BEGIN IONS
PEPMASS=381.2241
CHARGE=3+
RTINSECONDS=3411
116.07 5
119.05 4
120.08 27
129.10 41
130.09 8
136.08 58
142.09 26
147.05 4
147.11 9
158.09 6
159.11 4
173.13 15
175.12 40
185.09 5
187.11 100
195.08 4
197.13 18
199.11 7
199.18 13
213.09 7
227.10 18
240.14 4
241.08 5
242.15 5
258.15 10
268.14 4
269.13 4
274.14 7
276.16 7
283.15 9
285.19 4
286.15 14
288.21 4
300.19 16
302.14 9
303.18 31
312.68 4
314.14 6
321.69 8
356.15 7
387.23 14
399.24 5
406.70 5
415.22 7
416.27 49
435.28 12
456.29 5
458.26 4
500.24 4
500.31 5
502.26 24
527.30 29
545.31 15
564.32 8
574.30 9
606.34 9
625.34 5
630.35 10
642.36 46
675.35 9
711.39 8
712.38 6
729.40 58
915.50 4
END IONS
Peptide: ILK[Carboxymethyl]SPEIQR [moderate]
Precursor neutral mass: 1140.650 Da
Identified fragments:
y1: 175.12
y2: 303.18
y3: 416.27
y4: 545.31
y5: 642.36
y5++: 321.69
y6: 729.40
y7: 915.50
y7++: 458.26
b4: 500.31
y1-NH3: 158.09
y2-NH3: 286.15
y3-NH3: 399.24
y4-H2O: 527.30
y5-NH3: 625.34
y5-H2O++: 312.68
y6-H2O: 711.39
a2: 199.18
internal SPE: 314.14
internal LK[Carboxymethyl]S: 387.23
internal K[Carboxymethyl]SPE: 500.24

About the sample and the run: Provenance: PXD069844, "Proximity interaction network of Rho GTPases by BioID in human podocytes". The sample under study is from Homo sapiens. Recorded for this sample: material: immortalized podocytes, streptavidin pulldown; treatment: BioID bait Cdc42; genotype: wild type. The protein sample was treated with trypsin for digestion. Recorded on Orbitrap Fusion.